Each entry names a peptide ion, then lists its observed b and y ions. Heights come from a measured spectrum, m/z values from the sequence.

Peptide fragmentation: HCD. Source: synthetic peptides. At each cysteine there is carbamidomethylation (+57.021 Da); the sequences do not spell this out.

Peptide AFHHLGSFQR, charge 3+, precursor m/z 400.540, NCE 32
175.119 ... 48 <y1>; 219.113 ... 16 <b2>; 303.178 ... 44 <y2>; 356.172 ... 81 <b3>; 422.725 ... 100 <y7++>;
450.246 ... 21 <y3>; 491.254 ... 60 <y8++>; 537.278 ... 13 <y4>; 564.789 ... 6 <y9++>; 594.299 ... 69 <y5>;
707.383 ... 45 <y6>; 844.442 ... 73 <y7>

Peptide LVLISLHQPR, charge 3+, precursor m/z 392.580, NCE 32
175.119 ... 5 <y1>; 213.160 ... 26 <b2>; 269.148 ... 32 <y4++>; 272.172 ... 22 <y2>; 325.690 ... 9 <y5++>;
326.244 ... 2 <b3>; 369.206 ... 31 <y6++>; 400.230 ... 24 <y3>; 425.748 ... 18 <y7++>; 482.290 ... 8 <y8++>;
531.825 ... 1 <y9++>; 537.289 ... 44 <y4>; 650.373 ... 17 <y5>; 737.405 ... 100 <y6>; 850.489 ... 18 <y7>

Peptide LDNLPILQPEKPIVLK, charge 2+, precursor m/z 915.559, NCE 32
147.113 ... 18 <y1>; 229.118 ... 21 <b2>; 260.197 ... 14 <y2>; 343.161 ... 84 <b3>; 359.265 ... 4 <y3>;
456.245 ... 20 <b4>; 553.298 ... 12 <b5>; 569.402 ... 27 <y5>; 582.871 ... 8 <y10++>; 666.382 ... 7 <b6>;
687.940 ... 48 <y12++>; 697.497 ... 10 <y6>; 744.482 ... 7 <y13++>; 779.466 ... 5 <b7>; 907.525 ... 7 <b8>;
923.592 ... 87 <y8>; 1051.651 ... 11 <y9>; 1164.735 ... 27 <y10>; 1277.819 ... 10 <y11>; 1374.872 ... 100 <y12>

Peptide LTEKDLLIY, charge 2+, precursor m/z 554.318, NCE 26
182.081 ... 68 <y1>; 215.139 ... 5 <b2>; 295.165 ... 20 <y2>; 407.239 ... 5 <b7++>; 463.781 ... 3 <b8++>;
472.277 ... 2 <b4>; 587.304 ... 2 <b5>; 700.388 ... 13 <b6>; 764.455 ... 3 <y6>; 813.472 ... 100 <b7>;
893.498 ... 9 <y7>; 926.556 ... 55 <b8>; 994.546 ... 5 <y8>